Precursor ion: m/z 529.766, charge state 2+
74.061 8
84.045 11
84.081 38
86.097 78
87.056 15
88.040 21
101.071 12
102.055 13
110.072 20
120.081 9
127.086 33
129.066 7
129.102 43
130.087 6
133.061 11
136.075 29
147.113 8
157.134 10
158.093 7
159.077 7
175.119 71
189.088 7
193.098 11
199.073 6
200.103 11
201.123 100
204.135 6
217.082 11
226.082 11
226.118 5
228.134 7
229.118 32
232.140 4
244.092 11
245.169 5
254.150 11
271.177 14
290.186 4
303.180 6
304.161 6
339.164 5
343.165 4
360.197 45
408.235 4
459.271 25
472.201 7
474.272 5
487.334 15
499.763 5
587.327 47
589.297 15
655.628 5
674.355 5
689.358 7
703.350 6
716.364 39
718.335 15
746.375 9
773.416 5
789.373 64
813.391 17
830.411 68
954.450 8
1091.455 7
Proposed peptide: DLNEQVGQR
Est. probability: 0.99
PTMs: none | Calculated monoisotopic mass: 1057.5152 Da | Matched intensity: 56% | Neutral mass: 1057.517 Da
Fragment assignments: 201.123: a2, 86.097: imm L/I, 175.119: y1, 830.411: y7, 587.327: y5, 360.197: y3, 716.364: y6, 229.118: b2, 459.271: y4, 88.040: a1, 813.391: y7-NH3, 87.056: imm N, 102.055: imm E, 101.071: imm Q, 244.092: int. NE, 84.045: imm E-H2O, 226.082: int. NE-H2O, 158.093: y1-NH3, 228.134: int. LN, 472.201: b4, 303.180: y2, 343.165: b3

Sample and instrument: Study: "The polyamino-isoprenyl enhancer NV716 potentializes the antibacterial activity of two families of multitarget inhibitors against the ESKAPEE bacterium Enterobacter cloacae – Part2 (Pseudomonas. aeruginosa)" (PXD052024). Sampled organism(s): Pseudomonas aeruginosa BWHPSA046. Conditions of this sample: strain: PAO1; material: total cell lysate; extract: streptavidin enrichment of desthiobiotin-clicked proteins. The enzyme used for digestion was trypsin. Instrument used: Q Exactive Plus. Fragment m/z values are singly charged equivalents where a charge could be assigned, and as recorded otherwise.